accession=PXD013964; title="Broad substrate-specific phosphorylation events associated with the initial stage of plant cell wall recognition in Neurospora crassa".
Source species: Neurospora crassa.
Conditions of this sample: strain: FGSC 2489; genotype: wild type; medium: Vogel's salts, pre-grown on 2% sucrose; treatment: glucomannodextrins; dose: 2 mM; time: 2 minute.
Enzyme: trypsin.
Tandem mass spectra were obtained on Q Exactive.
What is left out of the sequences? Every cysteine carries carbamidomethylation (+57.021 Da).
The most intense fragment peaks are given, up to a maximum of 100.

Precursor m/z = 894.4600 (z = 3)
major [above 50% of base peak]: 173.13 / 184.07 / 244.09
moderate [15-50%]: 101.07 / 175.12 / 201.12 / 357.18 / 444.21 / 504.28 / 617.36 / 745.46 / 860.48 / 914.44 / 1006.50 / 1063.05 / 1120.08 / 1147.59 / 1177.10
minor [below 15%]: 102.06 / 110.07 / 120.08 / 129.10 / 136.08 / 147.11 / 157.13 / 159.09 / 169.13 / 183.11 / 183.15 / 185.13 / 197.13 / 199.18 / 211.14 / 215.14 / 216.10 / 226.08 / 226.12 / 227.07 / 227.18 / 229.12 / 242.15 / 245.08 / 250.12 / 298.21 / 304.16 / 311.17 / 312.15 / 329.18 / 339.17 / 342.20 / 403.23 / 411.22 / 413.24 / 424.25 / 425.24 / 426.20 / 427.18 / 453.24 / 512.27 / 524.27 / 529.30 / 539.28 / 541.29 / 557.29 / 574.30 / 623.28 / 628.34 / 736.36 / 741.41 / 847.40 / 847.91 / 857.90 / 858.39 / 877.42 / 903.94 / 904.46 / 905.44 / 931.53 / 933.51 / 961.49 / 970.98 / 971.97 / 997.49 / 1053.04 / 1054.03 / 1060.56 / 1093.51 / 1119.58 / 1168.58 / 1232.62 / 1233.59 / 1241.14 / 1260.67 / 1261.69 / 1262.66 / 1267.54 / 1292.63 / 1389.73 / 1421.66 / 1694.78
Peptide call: SLQDIIAILGMDELSEADKLTVER plus a sodium ion in place of a proton (+21.982 Da), site not determined (highly likely)
Source protein: ATP synthase subunit beta, mitochondrial (atp-2, P23704)
Protein positions: 421-444
Species: Neurospora crassa
Observed mass: 2680.358 Da
Labelled peaks: a2 = 173.13, int QD = 244.09, y6 = 745.46, b4 = 444.21, y19^2 = 1063.05, y18^2 = 1006.50, b2 = 201.12, imm(Q) = 101.07, y1 = 175.12, int LQD = 357.18, y21^2 = 1177.10, y4 = 504.28, y10 = 1147.59, y16^2 = 914.44, y7 = 860.48, y5 = 617.36, y20^2 M+1 = 1120.08, b3 = 329.18, y8 = 931.53, b5 = 557.29, y17^2 = 970.98, y15^2 = 857.90, int IA = 185.13, int DI = 229.12, y20^2 = 1119.58, y9 = 1060.56, y22^2 = 1241.14, b4-H2O = 426.20, a5 = 529.30, int IIA = 298.21, int DIIA = 413.24, b5-H2O = 539.28, int IA-CO = 157.13, y22-NH3^2 = 1232.62, y11 = 1260.67, y2 = 304.16, y12 = 1389.73, b3-NH3 = 312.15, int II = 227.18, b3-H2O = 311.17, int LQ = 242.15, b4-NH3 = 427.18, int II-CO = 199.18, int DII = 342.20, b2-H2O = 183.11, y3 = 403.23, y19-H2O^2 = 1054.03, y18-H2O^2 = 997.49, y16-H2O^2 = 905.44, int QD-CO = 216.10, int LT = 215.14, int LT-H2O = 197.13, y10^2 = 574.30, imm(E) = 102.06, y21-NH3^2 = 1168.58, b7 = 741.41